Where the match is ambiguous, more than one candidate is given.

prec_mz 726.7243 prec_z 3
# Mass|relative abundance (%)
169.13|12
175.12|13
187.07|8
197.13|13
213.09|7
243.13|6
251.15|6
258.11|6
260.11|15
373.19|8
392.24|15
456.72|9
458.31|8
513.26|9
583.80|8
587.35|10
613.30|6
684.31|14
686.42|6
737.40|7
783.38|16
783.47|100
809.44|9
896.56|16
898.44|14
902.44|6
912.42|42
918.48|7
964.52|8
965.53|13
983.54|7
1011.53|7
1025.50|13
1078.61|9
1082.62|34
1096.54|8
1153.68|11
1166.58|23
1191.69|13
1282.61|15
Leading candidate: SHITMNVELAGELPVEALVR - 0.99
Modified residues: none; Calculated mass: 2177.1514 Da; Mass error: -0.2 ppm; Intensity explained: 66%; Source protein: GTP cyclohydrolase FolE2 (folE2, Q0K861); Position in protein: 169-188; Organism: Cupriavidus necator; Order taken from the database: S1-N6, G11-E12, A17-V19
Fragment assignments:
783.47 y7
912.42 b8
1082.62 y10
896.56 y8
783.38 b7
392.24 y7++
1282.61 b12
684.31 b6
197.13 internal PV
175.12 y1
169.13 internal PV-CO
587.35 y5
513.26 b9++
456.72 b8++
1096.54 b10
187.07 internal GE
458.31 y4
686.42 y6
251.15 internal HI
243.13 internal EL
258.11 internal AGE

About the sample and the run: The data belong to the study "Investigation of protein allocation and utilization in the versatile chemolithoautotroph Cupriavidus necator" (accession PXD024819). Sample species: Cupriavidus necator H16. For digestion, trypsin was used. The instrument was Q Exactive HF, and the fragmentation method was HCD.